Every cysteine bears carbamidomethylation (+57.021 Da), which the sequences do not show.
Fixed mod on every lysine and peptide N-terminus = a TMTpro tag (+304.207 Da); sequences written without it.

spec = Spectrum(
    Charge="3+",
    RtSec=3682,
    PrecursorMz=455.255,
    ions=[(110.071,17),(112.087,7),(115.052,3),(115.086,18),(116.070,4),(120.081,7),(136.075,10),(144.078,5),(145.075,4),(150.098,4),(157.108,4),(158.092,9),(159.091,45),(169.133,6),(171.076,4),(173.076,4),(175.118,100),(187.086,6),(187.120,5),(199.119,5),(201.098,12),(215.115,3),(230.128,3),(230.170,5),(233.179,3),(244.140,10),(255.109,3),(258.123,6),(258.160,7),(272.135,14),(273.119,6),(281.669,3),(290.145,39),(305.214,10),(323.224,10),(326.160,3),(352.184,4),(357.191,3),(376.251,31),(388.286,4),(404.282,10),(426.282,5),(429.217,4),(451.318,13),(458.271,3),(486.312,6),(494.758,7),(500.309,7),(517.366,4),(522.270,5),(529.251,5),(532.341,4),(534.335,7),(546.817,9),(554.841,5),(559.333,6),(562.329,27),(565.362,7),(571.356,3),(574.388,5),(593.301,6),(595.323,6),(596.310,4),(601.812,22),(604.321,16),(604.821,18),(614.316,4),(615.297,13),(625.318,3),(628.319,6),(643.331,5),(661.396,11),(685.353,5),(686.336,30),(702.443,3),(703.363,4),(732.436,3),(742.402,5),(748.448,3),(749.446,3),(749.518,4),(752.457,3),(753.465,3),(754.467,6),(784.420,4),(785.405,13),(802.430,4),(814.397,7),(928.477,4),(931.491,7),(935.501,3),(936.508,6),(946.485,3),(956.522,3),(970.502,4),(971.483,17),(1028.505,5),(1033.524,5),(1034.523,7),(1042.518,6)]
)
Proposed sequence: AWVAWRN[+0.9840]R
How sure: firm
Mods: deamidation on N7; Share of listed intensity explained: 50%; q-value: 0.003; Order taken from the database: W5-R6
Peak assignments: {"112.087": "imm R-NH3", "157.108": "y(1)-H2O", "158.092": "y(1)-NH3", "159.091": "imm W", "175.118": "y(1)", "215.115": "y(3)-NH3²⁺", "230.128": "int AW-CO", "258.123": "int AW", "272.135": "y(2)-H2O", "273.119": "y(2)-NH3", "290.145": "y(2)", "305.214": "whole tag", "352.184": "y(5)²⁺", "357.191": "int WVA", "376.251": "b(1)", "429.217": "y(3)-NH3", "494.758": "y(7)²⁺", "529.251": "int AWRN[+0.9840]", "534.335": "a(2)", "562.329": "b(2)", "595.323": "b(7)²⁺", "614.316": "y(4)-H2O", "615.297": "y(4)-NH3", "661.396": "b(3)", "686.336": "y(5)-NH3", "703.363": "y(5)", "732.436": "b(4)", "785.405": "y(6)-NH3", "802.430": "y(6)", "971.483": "y(7)-NH3"}

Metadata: Species of origin: Homo sapiens. Enzyme used for proteolysis: trypsin. Spectra were acquired by HCD fragmentation; the instrument was Orbitrap Exploris 480.